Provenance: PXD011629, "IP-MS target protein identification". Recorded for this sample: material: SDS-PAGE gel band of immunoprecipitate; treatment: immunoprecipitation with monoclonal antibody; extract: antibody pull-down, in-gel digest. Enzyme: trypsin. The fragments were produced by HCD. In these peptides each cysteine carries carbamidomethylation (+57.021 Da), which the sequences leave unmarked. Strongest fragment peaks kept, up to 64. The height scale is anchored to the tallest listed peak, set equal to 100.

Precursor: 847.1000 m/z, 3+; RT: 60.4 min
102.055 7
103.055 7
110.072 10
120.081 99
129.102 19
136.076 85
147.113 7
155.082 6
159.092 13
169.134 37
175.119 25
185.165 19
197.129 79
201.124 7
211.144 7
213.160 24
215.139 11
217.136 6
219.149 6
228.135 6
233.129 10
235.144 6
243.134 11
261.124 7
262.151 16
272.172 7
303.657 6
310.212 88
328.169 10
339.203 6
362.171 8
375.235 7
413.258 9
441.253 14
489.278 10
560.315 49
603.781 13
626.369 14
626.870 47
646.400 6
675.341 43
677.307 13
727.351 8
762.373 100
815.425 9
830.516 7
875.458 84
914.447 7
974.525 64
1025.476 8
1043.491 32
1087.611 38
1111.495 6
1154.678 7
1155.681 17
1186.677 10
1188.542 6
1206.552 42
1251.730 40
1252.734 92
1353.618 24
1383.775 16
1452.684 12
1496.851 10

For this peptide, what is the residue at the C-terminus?
Arginine (R)

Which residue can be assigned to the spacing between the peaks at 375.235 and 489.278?
The spacing of 114.043 matches asparagine (N), whose residue mass is 114.043.

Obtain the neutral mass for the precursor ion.
From (m/z − 1.00728) × 3 we get 2538.278 Da.

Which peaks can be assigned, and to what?
y_1 (175.12), y_2 (262.15), y_3 (375.24), y_4 (489.28), y_5 (560.32), y_6 (675.34), y_7 (762.37), y_8 (875.46), y_9 (974.53), y_10 (1087.61), y_11 (1186.68), b_2 (243.13), b_8 (914.45), b_9 (1043.49), b_10 (1206.55), b_10++ (603.78), b_11 (1353.62), b_11++ (677.31), b_12 (1452.68), b_9-H2O (1025.48), b_10-H2O (1188.54), a_1 (102.06), a_2 (215.14), IV-CO internal (185.17), LS internal (201.12), IV internal (213.16), NL internal (228.14), imm F (120.08), imm Y (136.08)

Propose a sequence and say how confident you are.
1. EIVKEEADEYFVIVLSDANLSR (99%)

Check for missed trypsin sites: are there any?
No cut occurred after K4, so the count is 1.

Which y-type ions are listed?
y1, y2, y3, y4, y5, y6, y7, y8, y9, y10 and y11.